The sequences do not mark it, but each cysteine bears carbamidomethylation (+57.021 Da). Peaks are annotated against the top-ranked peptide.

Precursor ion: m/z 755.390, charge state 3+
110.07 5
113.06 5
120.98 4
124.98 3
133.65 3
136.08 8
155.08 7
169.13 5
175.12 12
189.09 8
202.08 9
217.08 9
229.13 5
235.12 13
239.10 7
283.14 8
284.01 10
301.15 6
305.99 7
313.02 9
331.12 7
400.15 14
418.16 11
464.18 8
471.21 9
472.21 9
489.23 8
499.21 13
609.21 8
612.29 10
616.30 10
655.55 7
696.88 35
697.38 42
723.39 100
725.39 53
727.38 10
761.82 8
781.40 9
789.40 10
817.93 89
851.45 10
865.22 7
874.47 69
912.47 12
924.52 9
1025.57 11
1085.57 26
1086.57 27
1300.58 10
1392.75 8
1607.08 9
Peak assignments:
y(1)+	175.12
y(6)+	723.39
y(7)+	851.45
y(9)+	1085.57
y(12)+	1392.75
y(12)++	696.88
y(13)++	725.39
y(15)++	817.93
y(16)++	874.47
b(2)+	217.08
b(3)+	331.12
b(4)+	418.16
b(4)-H2O+	400.15
b(5)-H2O+	499.21
a(2)+	189.09
internal GP	155.08
internal NS	202.08
internal PH	235.12
internal QGP	283.14
internal NSV	301.15
H immonium	110.07
y(12)++ isotope	697.38
y(9)+ isotope	1086.57
Proposed sequence: SENSVIGQGPPLPHQPPPAWR
Confidence in the match: secure, 99%
Modifications: none
Precursor neutral mass: 2263.148 Da

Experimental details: The sample was obtained from Homo sapiens. Ion dissociation was performed by HCD.